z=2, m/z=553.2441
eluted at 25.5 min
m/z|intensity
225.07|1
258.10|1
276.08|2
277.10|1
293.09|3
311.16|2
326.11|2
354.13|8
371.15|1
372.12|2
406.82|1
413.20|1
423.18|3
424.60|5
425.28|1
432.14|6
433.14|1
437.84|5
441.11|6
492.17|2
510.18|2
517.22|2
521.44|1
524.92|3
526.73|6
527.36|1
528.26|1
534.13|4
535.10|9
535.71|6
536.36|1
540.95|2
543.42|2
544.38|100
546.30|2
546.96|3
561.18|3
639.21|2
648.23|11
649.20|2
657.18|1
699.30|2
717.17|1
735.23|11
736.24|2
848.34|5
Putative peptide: QELSSEFEH
Probability correct: 99%
Modified residues: none
Error: +1.2 ppm
Explained intensity: 66%
Bond coverage: 5 of 8
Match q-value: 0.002
Measured neutral mass: 1104.474 Da
Matched peaks:
544.38: parent-18^2
648.23: y5
735.23: y6
354.13: b3-17
441.11: b4-17
432.14: y3
848.34: y7
424.60: y7^2
561.18: y4
736.24: y6 M+1
649.20: y5 M+1
433.14: y3 M+1

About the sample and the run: Experimental condition: run type: standard; material: synthetic tryptic peptide pool. Note that the data were acquired on Orbitrap Fusion ETD with CID fragmentation. Fragment m/z values are accurate only to about 0.5. The sample consists of synthetic peptides.